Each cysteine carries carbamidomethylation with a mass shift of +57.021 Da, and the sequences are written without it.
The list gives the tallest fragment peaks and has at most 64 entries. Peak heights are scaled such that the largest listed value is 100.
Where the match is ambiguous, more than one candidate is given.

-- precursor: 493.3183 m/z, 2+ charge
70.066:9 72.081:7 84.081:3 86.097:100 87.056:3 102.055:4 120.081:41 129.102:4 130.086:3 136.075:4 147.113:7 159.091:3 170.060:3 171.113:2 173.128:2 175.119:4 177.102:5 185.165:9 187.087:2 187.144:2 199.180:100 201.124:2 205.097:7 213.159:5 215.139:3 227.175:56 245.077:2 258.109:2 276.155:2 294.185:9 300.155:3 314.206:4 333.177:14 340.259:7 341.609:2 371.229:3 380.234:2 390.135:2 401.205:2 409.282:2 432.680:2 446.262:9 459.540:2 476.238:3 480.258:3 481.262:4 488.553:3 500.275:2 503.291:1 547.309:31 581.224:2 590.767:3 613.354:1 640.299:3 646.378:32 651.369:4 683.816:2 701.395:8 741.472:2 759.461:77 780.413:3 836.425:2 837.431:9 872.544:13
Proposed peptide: LLLVTLGEK
Confidence: very strong
Chemical formula: C46H84N10O13
Monoisotopic mass: 984.6219 Da
Precursor error: +0.1 ppm
Explained intensity: 76%
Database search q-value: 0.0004
Fragment annotation: V immonium (72.08), K-NH3 immonium (84.08), L/I immonium (86.10), E immonium (102.06), y1-H2O (129.10), y1-NH3 (130.09), y1 (147.11), int. LG (171.11), int. VT-CO (173.13), int. LV-CO (185.17), int. TL-CO (187.14), a2 (199.18), int. VT (201.12), int. LV (213.16), int. TL (215.14), b2 (227.18), y2 (276.16), int. LGE (300.16), int. LVT (314.21), y3 (333.18), b3 (340.26), y7-H2O^2 (371.23), y7^2 (380.23), int. TLGE (401.21), y4 (446.26), y5 (547.31), y6 (646.38), y7 (759.46), y8 (872.54)

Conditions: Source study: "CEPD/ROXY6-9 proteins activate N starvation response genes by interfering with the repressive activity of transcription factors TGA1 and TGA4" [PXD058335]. The sample was sourced from Arabidopsis thaliana. Sample conditions: strain: Col-0; material: root; treatment: biotin 150 µM, 1 h; extract: streptavidin pull-down of biotinylated proteins. The proteins underwent trypsin digestion. Spectrometer: Q Exactive HF. These are deconvoluted peaks, so an ion of higher charge, the precursor included, can appear at its 1+ m/z.